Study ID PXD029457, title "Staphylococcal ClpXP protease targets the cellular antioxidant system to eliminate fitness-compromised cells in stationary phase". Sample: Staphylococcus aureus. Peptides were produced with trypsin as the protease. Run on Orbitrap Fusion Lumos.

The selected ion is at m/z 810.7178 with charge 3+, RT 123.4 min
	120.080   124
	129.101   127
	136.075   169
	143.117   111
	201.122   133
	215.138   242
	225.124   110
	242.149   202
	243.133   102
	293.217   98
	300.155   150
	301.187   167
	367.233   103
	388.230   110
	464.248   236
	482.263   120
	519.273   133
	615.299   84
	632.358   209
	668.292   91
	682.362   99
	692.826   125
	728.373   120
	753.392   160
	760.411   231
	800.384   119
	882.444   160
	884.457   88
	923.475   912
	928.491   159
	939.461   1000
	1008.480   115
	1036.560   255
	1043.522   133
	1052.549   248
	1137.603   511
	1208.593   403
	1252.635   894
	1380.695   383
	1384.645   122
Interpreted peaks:
  301.187 y3 +GPK
  464.248 y4 +Y
  682.362 y6 +AF
  753.392 y7 +A
  882.444 y8 +E
  939.461 y9 +G
  1052.549 y10 +I
  1252.635 y12 +EA
  129.101 y1-H2O
  668.292 b7-H2O
  300.155 int. ELG
  120.080 F immonium
  136.075 Y immonium
Rank 1: EAADELGLSYEEAIGEAAFYGPK
Conf.: 0.90
Chemical formula: C109H160N24O39; Error: +1.7 ppm; Cleavages seen: 8 of 22; Protein match: Threonine--tRNA ligase (thrS, P67584); Observed mass: 2429.132 Da; Residues the ladder does not order: E1-E11, E12-A13, A18-F19, G21-K23
Looks chimeric with: GALQDTIYQLMGGVR, 2+, precursor 811.42. Ions: b3 242.149, y4 388.230, y5 519.273, y6 632.358, y9 1036.560, y12 1380.695